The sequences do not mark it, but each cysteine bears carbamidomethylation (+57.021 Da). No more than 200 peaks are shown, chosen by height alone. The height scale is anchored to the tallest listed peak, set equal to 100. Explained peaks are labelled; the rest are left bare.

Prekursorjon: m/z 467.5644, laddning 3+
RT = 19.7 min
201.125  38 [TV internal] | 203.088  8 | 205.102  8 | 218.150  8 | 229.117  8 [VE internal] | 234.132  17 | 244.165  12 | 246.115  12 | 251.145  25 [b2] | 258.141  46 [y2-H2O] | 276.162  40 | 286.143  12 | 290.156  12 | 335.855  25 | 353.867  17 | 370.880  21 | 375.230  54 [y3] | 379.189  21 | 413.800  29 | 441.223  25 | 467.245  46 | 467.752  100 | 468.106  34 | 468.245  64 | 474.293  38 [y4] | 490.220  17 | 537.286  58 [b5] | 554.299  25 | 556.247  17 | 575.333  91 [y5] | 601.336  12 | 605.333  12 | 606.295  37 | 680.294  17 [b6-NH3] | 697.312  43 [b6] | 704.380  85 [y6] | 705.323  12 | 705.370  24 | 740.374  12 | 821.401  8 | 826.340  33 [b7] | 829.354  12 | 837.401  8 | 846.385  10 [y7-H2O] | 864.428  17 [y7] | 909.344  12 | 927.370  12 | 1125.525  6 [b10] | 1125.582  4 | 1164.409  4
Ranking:
1. IHQTGCETVVEK	99%
Chemical formula: C58H97N17O21S; Theoretical neutral mass: 1399.6766 Da; Intensity explained: 43%; Backbone bonds with an ion: 7 of 11; Observed mass: 1399.671 Da; Residues whose order the peaks leave open: I1-H2, Q3-G5, E11-K12

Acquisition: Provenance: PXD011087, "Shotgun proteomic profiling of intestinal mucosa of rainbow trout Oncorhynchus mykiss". Organism(s): Oncorhynchus mykiss. Experimental condition: material: posterior intestinal mucosa; treatment: Yersinia ruckeri biotype 2 (A7959-11) bath exposure; time: 3 days post exposure; extract: FASP tryptic digest. Digestion was done with trypsin. Measurements were performed with TripleTOF 5600 as the instrument.